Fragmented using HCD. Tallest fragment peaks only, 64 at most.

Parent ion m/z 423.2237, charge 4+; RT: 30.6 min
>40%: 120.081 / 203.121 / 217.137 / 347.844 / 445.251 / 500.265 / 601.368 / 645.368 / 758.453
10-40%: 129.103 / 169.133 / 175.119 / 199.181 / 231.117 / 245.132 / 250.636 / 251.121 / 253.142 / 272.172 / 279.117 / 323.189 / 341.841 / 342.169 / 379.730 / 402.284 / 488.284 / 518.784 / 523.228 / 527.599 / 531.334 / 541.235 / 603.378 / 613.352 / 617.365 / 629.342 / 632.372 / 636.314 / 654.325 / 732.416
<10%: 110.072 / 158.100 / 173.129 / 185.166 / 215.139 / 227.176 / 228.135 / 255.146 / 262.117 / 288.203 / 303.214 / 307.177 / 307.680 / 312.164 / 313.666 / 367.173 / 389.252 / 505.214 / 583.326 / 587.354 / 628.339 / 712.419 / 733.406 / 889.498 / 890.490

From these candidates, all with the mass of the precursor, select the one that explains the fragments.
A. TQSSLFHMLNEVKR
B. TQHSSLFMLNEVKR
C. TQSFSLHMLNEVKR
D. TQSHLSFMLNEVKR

B, namely TQHSSLFMLNEVKR. Matching the b and y ions to the spectrum gives 10 for A, 14 for B, 10 for C and 12 for D.

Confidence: high, 99%
Peak assignments: 110.07 -> immonium H | 120.08 -> immonium F | 175.12 -> y1 | 262.12 -> b5-H2O(2+) | 303.21 -> y2 | 323.19 -> y5(2+) | 367.17 -> b3 | 379.73 -> y6(2+) | 402.28 -> y3 | 445.25 -> y7(2+) | 518.78 -> y8(2+) | 523.23 -> b5-H2O | 531.33 -> y4 | 541.24 -> b5 | 628.34 -> y5-NH3 | 636.31 -> b6-H2O | 645.37 -> y5 | 654.33 -> b6 | 758.45 -> y6 | 889.50 -> y7